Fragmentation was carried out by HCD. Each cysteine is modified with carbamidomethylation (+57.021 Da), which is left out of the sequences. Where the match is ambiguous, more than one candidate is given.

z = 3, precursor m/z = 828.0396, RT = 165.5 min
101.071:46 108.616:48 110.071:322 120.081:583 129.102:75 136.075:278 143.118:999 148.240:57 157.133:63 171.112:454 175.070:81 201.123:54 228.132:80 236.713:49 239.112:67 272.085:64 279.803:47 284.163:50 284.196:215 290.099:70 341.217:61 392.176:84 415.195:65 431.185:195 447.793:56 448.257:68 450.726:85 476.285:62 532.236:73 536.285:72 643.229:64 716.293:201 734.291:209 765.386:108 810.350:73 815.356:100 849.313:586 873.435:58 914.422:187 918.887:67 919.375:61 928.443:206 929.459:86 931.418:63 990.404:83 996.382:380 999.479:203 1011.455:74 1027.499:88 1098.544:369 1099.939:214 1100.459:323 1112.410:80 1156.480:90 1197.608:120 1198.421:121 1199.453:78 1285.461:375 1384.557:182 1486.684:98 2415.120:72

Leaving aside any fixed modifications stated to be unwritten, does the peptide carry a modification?
Yes. The peptide carries the following: deamidation on N16.

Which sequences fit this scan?
- GILGYTEHQVVSSDFN[+0.9840]SDTHSST, probability 99%

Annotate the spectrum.
y4 431.19, y5 532.24, y7 734.29, y8 849.31, y9 996.38, y11 1198.42, y12 1285.46, y12²⁺ 643.23, y13 1384.56, y20²⁺ 1099.94, y21²⁺ 1156.48, b2 171.11, b3 284.20, b4 341.22, b9 999.48, b10 1098.54, b11 1197.61, b14 1486.68, y7-H2O 716.29, a2 143.12, internal-SS 175.07, internal-QV 228.13, internal-TH 239.11, Q immonium 101.07, H immonium 110.07, F immonium 120.08, Y immonium 136.08

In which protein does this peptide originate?
Glyceraldehyde-3-phosphate dehydrogenase (GAPDH, P04406), residues 272 to 294.